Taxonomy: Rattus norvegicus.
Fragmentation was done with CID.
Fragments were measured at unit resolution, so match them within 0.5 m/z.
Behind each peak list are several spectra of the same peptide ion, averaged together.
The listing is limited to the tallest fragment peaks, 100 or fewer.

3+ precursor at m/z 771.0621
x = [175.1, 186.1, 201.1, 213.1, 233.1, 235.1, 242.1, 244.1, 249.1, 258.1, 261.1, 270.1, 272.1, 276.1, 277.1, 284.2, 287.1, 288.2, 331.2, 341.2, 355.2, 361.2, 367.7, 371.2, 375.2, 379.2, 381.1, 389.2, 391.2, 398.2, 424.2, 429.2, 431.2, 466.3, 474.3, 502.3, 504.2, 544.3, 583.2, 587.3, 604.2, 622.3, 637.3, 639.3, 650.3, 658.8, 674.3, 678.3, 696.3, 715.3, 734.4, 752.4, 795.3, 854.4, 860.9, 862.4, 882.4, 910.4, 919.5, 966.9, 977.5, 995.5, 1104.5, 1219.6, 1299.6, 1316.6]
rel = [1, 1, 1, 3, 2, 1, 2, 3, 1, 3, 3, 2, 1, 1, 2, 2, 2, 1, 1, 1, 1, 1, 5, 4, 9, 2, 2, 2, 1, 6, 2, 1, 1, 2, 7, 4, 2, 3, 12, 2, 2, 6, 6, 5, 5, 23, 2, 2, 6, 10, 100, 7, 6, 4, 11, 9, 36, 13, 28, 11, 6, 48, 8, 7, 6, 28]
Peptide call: DKSGAYLFLPDGQGQPYVSLR 99%
Modified residues: none
Intensity explained: 73%
Bond coverage: 13 of 20
Protein: Alpha-mannosidase 2 (Man2a1, P28494)
Position in protein: 804-824
Taxon: Rattus norvegicus
Fragment matches: 244.1: b2, 331.2: b3, 367.7: y6^2+, 371.2: b4-NH3, 375.2: y3, 474.3: y4, 622.3: b6, 637.3: y5, 658.8: y12^2+, 715.3: y13^2+, 734.4: y6, 854.4: a8, 862.4: y7, 882.4: b8, 910.4: b17-H2O^2+, 919.5: y8, 977.5: b9-H2O, 995.5: b9, 1104.5: y10, 1219.6: y11, 1299.6: y12-NH3, 1316.6: y12